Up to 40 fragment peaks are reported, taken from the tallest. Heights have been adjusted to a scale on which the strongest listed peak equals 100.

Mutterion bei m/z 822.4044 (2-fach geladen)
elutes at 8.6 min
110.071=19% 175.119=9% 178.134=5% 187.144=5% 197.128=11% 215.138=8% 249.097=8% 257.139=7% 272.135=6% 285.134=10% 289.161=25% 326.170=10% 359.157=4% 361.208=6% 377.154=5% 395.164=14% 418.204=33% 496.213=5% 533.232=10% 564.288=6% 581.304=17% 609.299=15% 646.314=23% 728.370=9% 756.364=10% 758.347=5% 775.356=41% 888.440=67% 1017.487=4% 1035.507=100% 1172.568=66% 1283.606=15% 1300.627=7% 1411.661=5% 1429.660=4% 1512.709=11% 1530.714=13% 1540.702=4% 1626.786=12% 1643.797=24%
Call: LTEQHFIELDENR
Est. probability: 0.50
Not ruled out: ITEQHFIELDENR - 0.50
Leucine and isoleucine cannot be told apart here.
Peak labels (top candidate): y(8) at 1035.51, y(7) at 888.44, y(9) at 1172.57, y(6) at 775.36, y(3) at 418.20, y(2) at 289.16, parent at 1643.80, y(5) at 646.31, immonium H at 110.07, a(5) at 581.30, y(10)-NH3 at 1283.61, b(5) at 609.30, EQH internal at 395.16, y(12) at 1530.71, y(12)-H2O at 1512.71, b(2)-H2O at 197.13, y(4) at 533.23, b(6) at 756.36, HF internal at 285.13, b(3)-H2O at 326.17, y(1) at 175.12, a(6) at 728.37, b(2) at 215.14, HF-CO internal at 257.14, y(10) at 1300.63, y(2)-NH3 at 272.14, TEQH internal at 496.21, a(2) at 187.14, y(11)-H2O at 1411.66, EQH-H2O internal at 377.15, TEQ internal at 359.16, y(11) at 1429.66

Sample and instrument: Cleavage enzyme: trypsin. The spectra were recorded on Orbitrap Fusion Lumos.